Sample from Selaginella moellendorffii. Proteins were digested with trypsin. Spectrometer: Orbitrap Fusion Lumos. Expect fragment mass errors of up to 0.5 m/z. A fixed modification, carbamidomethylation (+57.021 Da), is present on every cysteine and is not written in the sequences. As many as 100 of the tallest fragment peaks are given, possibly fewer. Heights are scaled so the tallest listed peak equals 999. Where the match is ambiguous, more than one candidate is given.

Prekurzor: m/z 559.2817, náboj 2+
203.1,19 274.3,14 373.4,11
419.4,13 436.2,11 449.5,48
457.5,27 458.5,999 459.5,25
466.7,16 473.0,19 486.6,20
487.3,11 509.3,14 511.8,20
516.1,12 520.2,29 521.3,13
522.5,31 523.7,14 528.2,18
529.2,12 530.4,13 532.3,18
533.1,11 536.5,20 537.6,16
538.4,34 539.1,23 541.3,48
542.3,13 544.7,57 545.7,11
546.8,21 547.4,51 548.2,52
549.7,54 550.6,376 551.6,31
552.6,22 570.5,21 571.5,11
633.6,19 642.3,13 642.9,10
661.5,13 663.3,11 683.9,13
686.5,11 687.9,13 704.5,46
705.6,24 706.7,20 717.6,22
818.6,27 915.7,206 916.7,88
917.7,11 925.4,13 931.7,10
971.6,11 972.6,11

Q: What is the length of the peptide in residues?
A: Its length is 9 residues.

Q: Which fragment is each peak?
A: y3 at 457.5, y7^2 at 458.5, precursor-H2O^2 at 550.6, y4 at 570.5, y5 at 717.6, y6 at 818.6, y7 at 915.7, y7 isotope at 916.7

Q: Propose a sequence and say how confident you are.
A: SDPTFIYFK, 0.99

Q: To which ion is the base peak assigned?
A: m/z 458.5 represents y7^2, namely the last 7 residues (PTFIYFK), charge 2+.

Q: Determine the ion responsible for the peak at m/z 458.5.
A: Identity of m/z 458.5: y7^2 - the last 7 residues (PTFIYFK), charge 2+.

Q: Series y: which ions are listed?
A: y3, y4, y5, y6 and y7.

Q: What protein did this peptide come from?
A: TCTP domain-containing protein (SELMODRAFT_161252, D8SHD6), residues 152 to 160.